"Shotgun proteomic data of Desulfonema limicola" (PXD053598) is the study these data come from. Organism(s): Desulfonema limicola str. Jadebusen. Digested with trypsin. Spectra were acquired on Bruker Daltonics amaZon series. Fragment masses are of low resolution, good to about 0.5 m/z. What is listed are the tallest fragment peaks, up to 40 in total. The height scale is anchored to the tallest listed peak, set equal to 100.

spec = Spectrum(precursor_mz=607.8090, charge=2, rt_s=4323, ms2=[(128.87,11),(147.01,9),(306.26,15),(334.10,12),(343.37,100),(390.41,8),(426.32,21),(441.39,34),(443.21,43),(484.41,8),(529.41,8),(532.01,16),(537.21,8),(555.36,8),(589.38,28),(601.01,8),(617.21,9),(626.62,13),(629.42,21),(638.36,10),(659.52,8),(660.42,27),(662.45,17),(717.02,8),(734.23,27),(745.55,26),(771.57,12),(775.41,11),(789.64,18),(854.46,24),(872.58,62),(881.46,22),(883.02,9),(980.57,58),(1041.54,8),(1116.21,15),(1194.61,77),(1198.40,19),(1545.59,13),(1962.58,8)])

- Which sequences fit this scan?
  [Gln->pyro-Glu]-QKGEEAFVPVK
Confidence: almost certain

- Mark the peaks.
  y1 +K 147.01
y3 +PV 343.37
y5 +FV 589.38
y6 +A 660.42
y7 +E 789.64
b4 426.32
b5 +E 555.36
b6 +A 626.62
b8 +FV 872.58
y7-H2O 771.57
b5-H2O 537.21
b8-H2O 854.46
a7 745.55

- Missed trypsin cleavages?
  1 in total, after K2.

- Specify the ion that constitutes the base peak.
  The peak at m/z 343.37 is y3: the last 3 residues (PVK), charge 1+.